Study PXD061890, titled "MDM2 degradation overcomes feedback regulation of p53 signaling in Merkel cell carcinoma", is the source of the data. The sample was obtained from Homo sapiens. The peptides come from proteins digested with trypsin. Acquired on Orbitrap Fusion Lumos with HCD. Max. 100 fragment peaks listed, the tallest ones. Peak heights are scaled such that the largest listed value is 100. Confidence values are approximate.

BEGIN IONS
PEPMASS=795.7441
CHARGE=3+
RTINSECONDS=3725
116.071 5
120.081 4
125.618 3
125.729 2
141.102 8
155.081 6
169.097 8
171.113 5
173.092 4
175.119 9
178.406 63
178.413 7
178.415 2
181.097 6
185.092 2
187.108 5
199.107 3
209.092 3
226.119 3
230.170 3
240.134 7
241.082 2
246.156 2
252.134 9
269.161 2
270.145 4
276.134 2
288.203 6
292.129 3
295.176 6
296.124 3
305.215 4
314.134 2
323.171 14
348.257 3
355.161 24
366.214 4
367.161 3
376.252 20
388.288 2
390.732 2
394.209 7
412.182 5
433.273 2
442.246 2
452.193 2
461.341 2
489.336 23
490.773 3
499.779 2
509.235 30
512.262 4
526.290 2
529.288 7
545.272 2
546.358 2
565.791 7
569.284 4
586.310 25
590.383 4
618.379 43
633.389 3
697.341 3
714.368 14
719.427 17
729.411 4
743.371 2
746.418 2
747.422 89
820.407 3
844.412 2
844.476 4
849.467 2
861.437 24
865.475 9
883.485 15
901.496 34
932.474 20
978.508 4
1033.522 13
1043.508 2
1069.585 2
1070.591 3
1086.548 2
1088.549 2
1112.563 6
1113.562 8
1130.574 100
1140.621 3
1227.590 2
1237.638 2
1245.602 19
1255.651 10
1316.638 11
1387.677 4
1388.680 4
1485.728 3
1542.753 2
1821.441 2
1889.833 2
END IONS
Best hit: [TMTpro]-ALEEPGPAADPTAFQGPWAR
Confidence in the match: almost certain, 99%
Runners-up: none
Modified residues: a TMTpro tag on the N-terminus
Explained intensity: 80%
Bond coverage: 18 of 19
Protein match: Dynein axonemal assembly factor 5 (DNAAF5, Q86Y56)
Location: 56-75
Organism: Homo sapiens
Order not shown by the fragments: P17-W18
Interpreted peaks: 120.081 is imm F, 141.102 is internal PA-28, 155.081 is internal PG, 169.097 is internal PA, 171.113 is internal PT-28, 173.092 is internal TA, 175.119 is y1, 181.097 is internal PT-18, 199.107 is internal PT, 226.119 is internal GPA, 240.134 is internal PAA, 246.156 is y2, 252.134 is internal PGP, 270.145 is internal PTA, 276.134 is internal FQ, 296.124 is internal DPT-18, 305.215 is tag ion, 314.134 is internal DPT, 323.171 is internal PGPA, 348.257 is a1, 355.161 is internal PAAD, 376.252 is b1, 394.209 is internal PGPAA, 461.341 is a2, 489.336 is b2, 509.235 is internal PGPAAD, 512.262 is y4-17, 529.288 is y4, 545.272 is internal PTAFQ, 565.791 is y10^2, 569.284 is y5-17, 586.310 is y5, 590.383 is a3, 618.379 is b3, 697.341 is y6-17, 714.368 is y6, 719.427 is a4, 729.411 is b4-18, 747.422 is b4, 844.412 is y7-17, 844.476 is b5, 861.437 is y7, 883.485 is b6-18, 901.496 is b6, 932.474 is y8, 1033.522 is y9, 1069.585 is b8, 1070.591 is b8 isotope, 1112.563 is y10-18, 1113.562 is y10-18 isotope, 1130.574 is y10, 1140.621 is b9, 1227.590 is y11-18, 1237.638 is b10-18, 1245.602 is y11, 1255.651 is b10, 1316.638 is y12, 1387.677 is y13, 1388.680 is y13 isotope